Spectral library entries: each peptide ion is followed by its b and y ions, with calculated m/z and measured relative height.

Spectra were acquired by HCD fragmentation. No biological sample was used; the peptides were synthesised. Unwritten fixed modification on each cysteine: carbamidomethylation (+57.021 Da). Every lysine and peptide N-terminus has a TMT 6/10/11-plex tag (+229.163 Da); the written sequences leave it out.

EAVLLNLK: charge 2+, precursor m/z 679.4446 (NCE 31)
359.213 530 [b1+]
376.276 510 [y1+]
430.250 510 [b2+]
489.360 220 [y2+]
529.318 1000 [b3+]
603.403 600 [y3+]
642.402 800 [b4+]
716.487 760 [y4+]
755.486 620 [b5+]
829.571 800 [y5+]
869.529 330 [b6+]
928.639 370 [y6+]
982.613 250 [b7+]
999.676 460 [y7+]

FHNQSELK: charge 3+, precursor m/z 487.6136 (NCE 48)
257.652 260 [b2++]
314.674 330 [b3++]
376.276 620 [y1+]
377.239 1000 [b1+]
378.703 40 [b4++]
489.360 300 [y2+]
514.298 480 [b2+]
618.402 80 [y3+]
628.340 100 [b3+]
705.434 70 [y4+]

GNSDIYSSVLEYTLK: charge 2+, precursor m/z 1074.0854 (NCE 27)
287.192 73 [b1+]
376.276 1000 [y1+]
401.235 94 [b2+]
488.267 83 [b3+]
489.360 302 [y2+]
590.407 333 [y3+]
603.294 948 [b4+]
716.378 312 [b5+]
753.471 333 [y4+]
879.441 208 [b6+]
882.513 240 [y5+]
966.473 104 [b7+]
995.597 250 [y6+]
1094.666 73 [y7+]
1152.573 135 [b9+]
1181.698 73 [y8+]
1265.657 125 [b10+]
1268.730 104 [y9+]
1394.700 135 [b11+]
1431.793 125 [y10+]
1544.877 135 [y11+]
1557.763 31 [b12+]
1658.811 31 [b13+]

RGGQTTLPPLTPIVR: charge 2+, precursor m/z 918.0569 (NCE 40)
175.119 1000 [y1+]
274.187 70 [y2+]
386.271 170 [b1+]
472.280 340 [b7++]
484.324 240 [y4+]
520.806 420 [b8++]
569.333 80 [b9++]
625.875 90 [b10++]
676.398 100 [b11++]
725.425 50 [y14++]
729.421 60 [b5+]
830.468 180 [b6+]
892.561 580 [y8+]
943.552 470 [b7+]
1005.646 110 [y9+]
1106.693 90 [y10+]
1207.741 90 [y11+]
1250.742 90 [b10+]
1351.790 80 [b11+]
1392.821 50 [y13+]
1449.842 170 [y14+]

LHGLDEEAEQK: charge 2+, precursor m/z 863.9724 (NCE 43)
343.254 1000 [b1+]
376.276 700 [y1+]
480.313 340 [b2+]
504.334 390 [y2+]
537.335 330 [b3+]
650.419 140 [b4+]
704.414 200 [y4+]
765.446 240 [b5+]
833.457 130 [y5+]
962.499 120 [y6+]
1023.531 120 [b7+]
1247.632 100 [y9+]

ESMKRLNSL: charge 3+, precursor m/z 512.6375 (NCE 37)
132.102 333 [y1+]
219.134 333 [y2+]
359.213 500 [b1+]
446.261 667 [y4+]
467.775 1000 [b4++]
545.834 167 [y7++]
589.350 667 [y8++]
602.362 167 [y5+]

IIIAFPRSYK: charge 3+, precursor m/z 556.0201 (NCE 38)
270.173 20 [y2++]
343.254 580 [b1+]
376.276 280 [y1+]
440.266 160 [y5++]
456.338 490 [b2+]
513.800 70 [y6++]
520.845 210 [b7++]
539.339 230 [y2+]
549.319 130 [y7++]
564.361 40 [b8++]
569.422 590 [b3+]
605.861 300 [y8++]
626.371 540 [y3+]
640.460 1000 [b4+]
645.892 30 [b9++]
662.403 820 [y9++]
787.528 330 [b5+]
879.525 80 [y5+]
1097.630 80 [y7+]

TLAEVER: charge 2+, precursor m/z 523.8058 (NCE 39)
175.119 960 [y1+]
304.162 60 [y2+]
331.218 230 [b1+]
403.230 330 [y3+]
444.302 220 [b2+]
515.339 350 [b3+]
532.273 40 [y4+]
603.310 120 [y5+]
644.382 1000 [b4+]
716.394 170 [y6+]
743.450 330 [b5+]
872.493 240 [b6+]

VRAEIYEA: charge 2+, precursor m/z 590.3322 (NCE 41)
219.098 31 [y2+]
343.213 1000 [b4++]
399.755 125 [b5++]
481.287 198 [b6++]
485.340 52 [b2+]
545.808 177 [b7++]
556.377 31 [b3+]
685.419 594 [b4+]
798.503 229 [b5+]
851.426 42 [y7+]
961.567 83 [b6+]

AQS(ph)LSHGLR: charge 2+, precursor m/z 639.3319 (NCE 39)
175.119 1000 [y1+]
288.203 90 [y2+]
301.207 350 [b1+]
345.224 160 [y3+]
429.266 220 [b2+]
482.283 190 [y4+]
682.399 250 [y6+]